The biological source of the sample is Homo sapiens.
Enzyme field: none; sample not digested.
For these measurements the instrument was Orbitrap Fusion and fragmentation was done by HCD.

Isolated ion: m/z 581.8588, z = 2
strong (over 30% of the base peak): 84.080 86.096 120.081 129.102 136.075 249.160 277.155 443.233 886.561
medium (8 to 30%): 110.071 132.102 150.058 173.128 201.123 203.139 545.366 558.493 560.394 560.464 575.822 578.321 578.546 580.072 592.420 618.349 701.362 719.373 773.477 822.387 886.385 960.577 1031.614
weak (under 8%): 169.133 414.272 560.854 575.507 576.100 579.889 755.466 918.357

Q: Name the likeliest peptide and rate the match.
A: YLIDIKTIAI (very strong, 99%)

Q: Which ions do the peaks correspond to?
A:
m/z 132.10: y1
m/z 203.14: y2
m/z 545.37: y5
m/z 773.48: y7
m/z 886.56: y8
m/z 277.16: b2
m/z 618.35: b5
m/z 960.58: b8
m/z 1031.61: b9
m/z 755.47: y7-H2O
m/z 249.16: a2
m/z 414.27: internal-KTIA
m/z 84.08: Imm-K-NH3
m/z 86.10: Imm-L/I
m/z 136.08: Imm-Y

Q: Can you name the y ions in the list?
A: y1, y2, y5, y7 and y8.

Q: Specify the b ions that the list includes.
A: b2, b5, b8 and b9.

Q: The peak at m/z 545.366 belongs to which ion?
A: You are looking at y5 at m/z 545.366, which corresponds to the last 5 residues (KTIAI), charge 1+.